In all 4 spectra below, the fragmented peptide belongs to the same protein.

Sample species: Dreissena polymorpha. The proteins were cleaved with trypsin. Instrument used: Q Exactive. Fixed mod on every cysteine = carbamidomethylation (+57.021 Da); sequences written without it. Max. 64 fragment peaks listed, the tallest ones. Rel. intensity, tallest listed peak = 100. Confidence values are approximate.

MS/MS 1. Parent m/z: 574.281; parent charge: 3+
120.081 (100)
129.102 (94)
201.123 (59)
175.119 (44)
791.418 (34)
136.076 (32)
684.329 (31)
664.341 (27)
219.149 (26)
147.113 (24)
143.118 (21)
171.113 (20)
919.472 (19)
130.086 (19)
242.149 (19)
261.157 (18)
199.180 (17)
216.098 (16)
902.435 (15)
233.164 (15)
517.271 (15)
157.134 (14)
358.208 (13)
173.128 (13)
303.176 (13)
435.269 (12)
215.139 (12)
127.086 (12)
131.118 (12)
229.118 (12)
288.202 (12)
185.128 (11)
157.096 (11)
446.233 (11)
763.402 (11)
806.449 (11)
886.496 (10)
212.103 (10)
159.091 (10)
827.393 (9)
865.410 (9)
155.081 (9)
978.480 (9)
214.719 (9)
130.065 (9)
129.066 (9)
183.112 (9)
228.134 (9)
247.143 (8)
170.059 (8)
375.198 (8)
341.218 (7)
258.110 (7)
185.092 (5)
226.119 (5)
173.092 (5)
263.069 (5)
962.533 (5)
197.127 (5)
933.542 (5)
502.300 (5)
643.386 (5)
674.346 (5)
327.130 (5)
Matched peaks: 120.081 = F immonium; 129.102 = y1-18; 664.341 = y6; 147.113 = y1; 130.086 = y1-17; 261.157 = y2; 517.271 = y5; 157.134 = a2; 185.128 = b2; 446.233 = y4; 763.402 = y7; 827.393 = b7; 375.198 = y3
Likeliest peptide: ALQEEQQMVFAANNK
Probability: 99%

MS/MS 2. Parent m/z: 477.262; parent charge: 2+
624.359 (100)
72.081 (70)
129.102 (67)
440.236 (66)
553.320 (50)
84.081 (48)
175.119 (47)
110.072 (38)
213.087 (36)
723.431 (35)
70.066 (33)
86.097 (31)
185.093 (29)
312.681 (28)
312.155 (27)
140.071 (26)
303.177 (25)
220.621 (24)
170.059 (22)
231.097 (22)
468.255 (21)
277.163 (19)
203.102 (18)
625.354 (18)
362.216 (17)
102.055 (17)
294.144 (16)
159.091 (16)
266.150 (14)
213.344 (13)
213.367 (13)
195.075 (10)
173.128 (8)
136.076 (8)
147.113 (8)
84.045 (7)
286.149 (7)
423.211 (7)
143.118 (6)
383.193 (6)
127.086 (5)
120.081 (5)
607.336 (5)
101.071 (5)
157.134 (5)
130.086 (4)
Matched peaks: 624.359 = y5; 72.081 = V immonium; 440.236 = y3; 553.320 = y4; 175.119 = y1; 110.072 = H immonium; 213.087 = b2-18; 723.431 = y6; 86.097 = L/I immonium; 312.681 = y5^2; 312.155 = b3-18; 303.177 = y2; 231.097 = b2; 468.255 = precursor-18^2; 277.163 = y4^2; 203.102 = a2; 362.216 = y6^2; 102.055 = a1; 84.045 = E-18 immonium; 286.149 = y2-17; 423.211 = y3-17; 383.193 = b4-18; 607.336 = y5-17; 101.071 = Q immonium
Likeliest peptide: ETVALHQR
Probability: 99%

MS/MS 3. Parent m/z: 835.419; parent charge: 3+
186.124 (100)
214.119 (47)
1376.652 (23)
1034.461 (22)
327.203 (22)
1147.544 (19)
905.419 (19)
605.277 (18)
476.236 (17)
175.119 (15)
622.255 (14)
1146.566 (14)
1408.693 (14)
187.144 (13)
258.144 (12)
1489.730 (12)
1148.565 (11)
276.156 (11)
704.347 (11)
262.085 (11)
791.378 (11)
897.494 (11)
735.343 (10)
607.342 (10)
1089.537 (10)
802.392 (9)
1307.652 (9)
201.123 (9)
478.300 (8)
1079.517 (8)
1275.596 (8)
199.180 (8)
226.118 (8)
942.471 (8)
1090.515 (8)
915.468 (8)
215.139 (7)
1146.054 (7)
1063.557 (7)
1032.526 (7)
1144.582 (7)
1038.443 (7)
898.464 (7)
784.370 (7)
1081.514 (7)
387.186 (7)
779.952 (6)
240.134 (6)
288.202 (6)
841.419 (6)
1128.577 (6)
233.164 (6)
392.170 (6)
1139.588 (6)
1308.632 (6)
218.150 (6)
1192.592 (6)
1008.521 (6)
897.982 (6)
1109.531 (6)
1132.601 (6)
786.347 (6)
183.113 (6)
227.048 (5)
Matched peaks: 186.124 = a2; 214.119 = b2; 1376.652 = y12; 1034.461 = y9; 327.203 = b3; 1147.544 = y10; 905.419 = y8; 605.277 = y5; 476.236 = y4; 187.144 = internal-LT-28; 258.144 = y2-18; 1489.730 = y13; 276.156 = y2; 704.347 = y6; 791.378 = y7; 1089.537 = y19^2; 201.123 = internal-LS; 1275.596 = y11; 215.139 = internal-LT; 1146.054 = y20^2; 387.186 = y3-18; 1128.577 = b10; 183.113 = internal-LS-18
Likeliest peptide: NVLSETENKLTQLENSVEAEEK
Probability: 99%

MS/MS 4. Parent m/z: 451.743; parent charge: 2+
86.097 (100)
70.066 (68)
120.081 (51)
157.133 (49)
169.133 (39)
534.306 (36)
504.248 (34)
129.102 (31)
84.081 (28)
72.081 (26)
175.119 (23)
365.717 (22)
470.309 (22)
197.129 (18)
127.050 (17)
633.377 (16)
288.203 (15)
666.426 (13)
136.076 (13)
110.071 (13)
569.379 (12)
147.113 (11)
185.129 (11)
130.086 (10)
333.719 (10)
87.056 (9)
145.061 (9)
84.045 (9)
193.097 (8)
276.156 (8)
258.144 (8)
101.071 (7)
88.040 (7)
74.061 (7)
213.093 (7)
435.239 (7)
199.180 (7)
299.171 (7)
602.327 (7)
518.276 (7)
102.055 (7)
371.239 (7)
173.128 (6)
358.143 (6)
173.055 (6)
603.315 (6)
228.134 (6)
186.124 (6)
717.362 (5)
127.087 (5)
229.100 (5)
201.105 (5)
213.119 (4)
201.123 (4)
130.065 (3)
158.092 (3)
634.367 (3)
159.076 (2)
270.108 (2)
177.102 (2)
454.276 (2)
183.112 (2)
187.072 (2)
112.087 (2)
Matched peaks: 86.097 = L/I immonium; 70.066 = P immonium; 534.306 = y4; 72.081 = V immonium; 175.119 = y1; 365.717 = y6^2; 470.309 = y4-64; 633.377 = y5; 288.203 = y2; 666.426 = y6-64; 569.379 = y5-64; 333.719 = y6-64^2; 145.061 = a2; 88.040 = D immonium; 435.239 = y3; 371.239 = y3-64; 173.055 = b2; 158.092 = y1-17; 270.108 = b3; 112.087 = R-17 immonium
Likeliest peptide: GDPVVM(ox)LR
Probability: 99%

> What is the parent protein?
Uncharacterized protein (DPMN_088340, A0A9D4QX75).

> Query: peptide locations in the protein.
GDPVVMLR (230-237), ALQEEQQMVFAANNK (246-260), ETVALHQR (292-299), NVLSETENKLTQLENSVEAEEK (750-771).

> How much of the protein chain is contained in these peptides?
Sequence coverage: 53/955 residues, 6%.